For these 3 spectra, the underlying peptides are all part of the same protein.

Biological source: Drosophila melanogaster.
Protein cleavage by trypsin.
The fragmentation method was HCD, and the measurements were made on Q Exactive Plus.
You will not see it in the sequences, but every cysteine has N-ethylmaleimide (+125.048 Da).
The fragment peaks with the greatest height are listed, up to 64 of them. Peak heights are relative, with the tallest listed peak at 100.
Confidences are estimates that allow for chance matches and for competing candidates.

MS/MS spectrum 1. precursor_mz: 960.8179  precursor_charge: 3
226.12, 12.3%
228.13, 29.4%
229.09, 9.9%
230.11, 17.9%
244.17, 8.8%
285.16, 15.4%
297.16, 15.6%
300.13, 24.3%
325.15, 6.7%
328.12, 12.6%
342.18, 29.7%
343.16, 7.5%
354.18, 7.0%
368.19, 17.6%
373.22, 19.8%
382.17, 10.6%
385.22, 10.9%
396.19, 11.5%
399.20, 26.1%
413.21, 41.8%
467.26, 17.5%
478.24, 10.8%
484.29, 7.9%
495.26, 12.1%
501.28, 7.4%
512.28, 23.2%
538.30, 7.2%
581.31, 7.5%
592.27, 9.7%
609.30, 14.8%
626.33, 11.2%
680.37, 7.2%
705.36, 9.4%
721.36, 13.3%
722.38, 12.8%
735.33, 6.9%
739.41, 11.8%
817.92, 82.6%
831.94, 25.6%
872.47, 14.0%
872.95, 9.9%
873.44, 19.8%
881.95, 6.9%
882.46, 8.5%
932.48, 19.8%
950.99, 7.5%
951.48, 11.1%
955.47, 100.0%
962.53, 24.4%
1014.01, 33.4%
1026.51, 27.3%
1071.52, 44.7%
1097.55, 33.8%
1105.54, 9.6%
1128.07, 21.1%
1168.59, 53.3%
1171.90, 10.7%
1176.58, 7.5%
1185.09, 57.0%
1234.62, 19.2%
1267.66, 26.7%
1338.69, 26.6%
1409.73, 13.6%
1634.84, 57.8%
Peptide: INNAVNLDYTQPQAAVAAAPHGYQPTR (prob. 99%)
What each peak is:
373.22	y3
501.28	y4
721.36	y6
955.47	y8
478.24	y8++
1026.51	y9
1097.55	y10
1168.59	y11
1267.66	y12
1338.69	y13
1409.73	y14
705.36	y14++
1634.84	y16
817.92	y16++
881.95	y17++
932.48	y18++
1014.01	y19++
1071.52	y20++
1128.07	y21++
1185.09	y22++
1234.62	y23++
228.13	b2
342.18	b3
413.21	b4
512.28	b5
626.33	b6
739.41	b7
872.95	y17-H2O++
873.44	y17-NH3++
1176.58	y22-NH3++
325.15	b3-NH3
396.19	b4-NH3
495.26	b5-NH3
609.30	b6-NH3
722.38	b7-NH3
385.22	a4
484.29	a5
226.12	internal QP
229.09	internal NN
230.11	internal TQ
285.16	internal NAV
297.16	internal PQA
300.13	internal NNA
343.16	internal NLD
354.18	internal QPQ
368.19	internal PQAA
399.20	internal NNAV
467.26	internal PQAAV
538.30	internal PQAAVA
882.46	y17++ isotope

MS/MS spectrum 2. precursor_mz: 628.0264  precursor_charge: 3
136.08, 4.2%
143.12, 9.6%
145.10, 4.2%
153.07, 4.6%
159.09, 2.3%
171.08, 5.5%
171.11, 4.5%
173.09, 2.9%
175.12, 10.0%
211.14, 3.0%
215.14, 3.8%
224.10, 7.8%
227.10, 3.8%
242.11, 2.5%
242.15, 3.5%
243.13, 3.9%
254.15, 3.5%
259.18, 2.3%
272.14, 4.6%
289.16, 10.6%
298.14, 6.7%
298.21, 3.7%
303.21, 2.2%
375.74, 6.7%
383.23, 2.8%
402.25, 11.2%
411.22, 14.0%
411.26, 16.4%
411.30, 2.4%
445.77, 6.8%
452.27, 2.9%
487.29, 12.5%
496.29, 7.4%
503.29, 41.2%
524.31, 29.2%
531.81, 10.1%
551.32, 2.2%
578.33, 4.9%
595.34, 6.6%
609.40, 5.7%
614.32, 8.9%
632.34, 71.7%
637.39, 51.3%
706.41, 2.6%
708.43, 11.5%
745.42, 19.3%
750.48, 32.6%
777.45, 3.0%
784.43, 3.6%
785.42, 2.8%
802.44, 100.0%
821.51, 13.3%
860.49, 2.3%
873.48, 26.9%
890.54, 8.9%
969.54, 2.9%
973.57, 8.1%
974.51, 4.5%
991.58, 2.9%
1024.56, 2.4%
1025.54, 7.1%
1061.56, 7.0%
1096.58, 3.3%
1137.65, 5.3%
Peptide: IPEALIIASTAGIETLNR (prob. 99%)
What each peak is:
175.12	y1
289.16	y2
402.25	y3
503.29	y4
632.34	y5
745.42	y6
802.44	y7
873.48	y8
1061.56	y10
211.14	b2
411.22	b4
524.31	b5
637.39	b6
750.48	b7
821.51	b8
1137.65	b12
272.14	y2-NH3
614.32	y5-H2O
784.43	y7-H2O
890.54	b9-H2O
991.58	b10-H2O
383.23	a4
609.40	a6
143.12	internal GI-CO
145.10	internal TA-CO
171.11	internal GI
173.09	internal TA
215.14	internal TL
227.10	internal PE
242.15	internal AGI
243.13	internal IE
298.14	internal PEA
298.21	internal ALI
411.30	internal ALII

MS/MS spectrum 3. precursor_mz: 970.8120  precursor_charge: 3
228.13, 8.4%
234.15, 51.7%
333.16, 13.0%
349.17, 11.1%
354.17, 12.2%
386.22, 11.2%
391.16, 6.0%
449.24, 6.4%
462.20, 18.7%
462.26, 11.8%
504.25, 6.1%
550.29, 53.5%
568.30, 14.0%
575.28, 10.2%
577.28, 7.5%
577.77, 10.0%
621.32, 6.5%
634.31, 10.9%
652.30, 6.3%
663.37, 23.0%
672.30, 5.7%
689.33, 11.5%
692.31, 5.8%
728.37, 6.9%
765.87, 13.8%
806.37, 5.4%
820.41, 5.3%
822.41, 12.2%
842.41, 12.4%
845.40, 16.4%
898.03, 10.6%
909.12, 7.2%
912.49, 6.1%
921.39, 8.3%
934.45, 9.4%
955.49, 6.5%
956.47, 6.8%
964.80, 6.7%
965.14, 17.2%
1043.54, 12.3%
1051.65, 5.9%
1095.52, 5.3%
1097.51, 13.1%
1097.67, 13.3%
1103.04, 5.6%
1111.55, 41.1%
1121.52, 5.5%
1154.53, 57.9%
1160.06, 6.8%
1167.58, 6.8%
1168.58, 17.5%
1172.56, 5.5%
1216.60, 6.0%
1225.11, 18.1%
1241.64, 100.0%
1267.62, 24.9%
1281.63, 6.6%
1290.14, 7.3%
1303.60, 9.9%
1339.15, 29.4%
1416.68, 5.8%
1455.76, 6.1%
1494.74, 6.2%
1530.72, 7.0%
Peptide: ANFELNPKEEMLNLLGYNKDDIDSK (prob. 99%)
What each peak is:
234.15	y2
349.17	y3
462.26	y4
577.28	y5
692.31	y6
820.41	y7
934.45	y8
1097.51	y9
1154.53	y10
577.77	y10++
1267.62	y11
634.31	y11++
1494.74	y13
1111.55	y19++
1168.58	y20++
909.12	y23+++
333.16	b3
462.20	b4
575.28	b5
689.33	b6
1172.56	b10
1303.60	b11
652.30	b11++
1416.68	b12
1530.72	b13
765.87	b13++
822.41	b14++
1167.58	b20++
1281.63	b22++
1339.15	b23++
1103.04	y19-NH3++
1160.06	y20-NH3++
672.30	b6-NH3
964.80	prec-H2O+++
965.14	prec-NH3+++
228.13	internal LN
391.16	internal NFE
504.25	internal NFEL
728.37	internal PKEEML

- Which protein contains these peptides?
  Protein transport protein Sec31A (Sec31, A0A0B4LEZ1).

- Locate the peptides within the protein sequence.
  ANFELNPKEEMLNLLGYNKDDIDSK (454-478), IPEALIIASTAGIETLNR (587-604), INNAVNLDYTQPQAAVAAAPHGYQPTR (791-817).

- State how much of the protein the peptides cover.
  Of 1260 residues, they cover 70 (6%).